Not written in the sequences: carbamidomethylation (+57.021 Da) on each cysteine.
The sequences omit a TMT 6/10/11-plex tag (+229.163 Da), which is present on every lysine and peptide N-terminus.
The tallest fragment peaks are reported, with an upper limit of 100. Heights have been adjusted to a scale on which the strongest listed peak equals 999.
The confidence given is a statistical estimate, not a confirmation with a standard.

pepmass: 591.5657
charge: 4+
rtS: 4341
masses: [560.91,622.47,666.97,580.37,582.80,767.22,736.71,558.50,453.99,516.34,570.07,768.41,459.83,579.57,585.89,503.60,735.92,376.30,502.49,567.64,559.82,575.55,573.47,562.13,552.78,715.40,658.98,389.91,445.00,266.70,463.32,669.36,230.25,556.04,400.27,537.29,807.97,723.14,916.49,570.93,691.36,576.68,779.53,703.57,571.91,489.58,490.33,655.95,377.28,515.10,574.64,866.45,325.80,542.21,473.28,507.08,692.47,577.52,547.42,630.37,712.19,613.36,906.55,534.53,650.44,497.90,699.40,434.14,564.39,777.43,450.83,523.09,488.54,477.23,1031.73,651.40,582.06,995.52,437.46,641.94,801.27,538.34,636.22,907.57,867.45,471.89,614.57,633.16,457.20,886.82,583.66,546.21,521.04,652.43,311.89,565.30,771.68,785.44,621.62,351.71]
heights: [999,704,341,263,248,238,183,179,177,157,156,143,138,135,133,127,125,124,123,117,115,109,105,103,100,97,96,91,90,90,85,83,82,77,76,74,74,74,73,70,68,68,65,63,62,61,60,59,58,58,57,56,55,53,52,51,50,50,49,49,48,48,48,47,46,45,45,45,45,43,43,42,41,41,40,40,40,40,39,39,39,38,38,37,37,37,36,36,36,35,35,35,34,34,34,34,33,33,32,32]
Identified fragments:
376.30,y(1) +K
266.70,y(2)++ +R
560.91,y(6)++
666.97,y(8)++ +PD
445.00,y(8)+++
767.22,y(10)++ +SI
459.83,b(6)++
516.34,b(7)++ +I
622.47,b(9)++ +PD
Best match: RESQTSIPDYFYDRK - 99%
Modifications: only the fixed ones; Formula: C100[13C]8H165N25[15N]2O32; Calculated monoisotopic mass: 2362.2323 Da; Precursor error: +0.6 ppm; Matched intensity: 31%; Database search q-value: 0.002; Protein match: Tudor domain-containing protein 3 (TDRD3, Q9H7E2); Residues: 443-457; Taxon: Homo sapiens; Measured neutral mass: 2362.234 Da

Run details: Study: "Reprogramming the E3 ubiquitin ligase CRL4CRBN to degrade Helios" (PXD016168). The sample was sourced from Homo sapiens. Proteolysis was carried out with trypsin. Fragmentation: CID; instrument: Orbitrap Fusion Lumos. Fragments were measured at unit resolution, so match them within 0.5 m/z.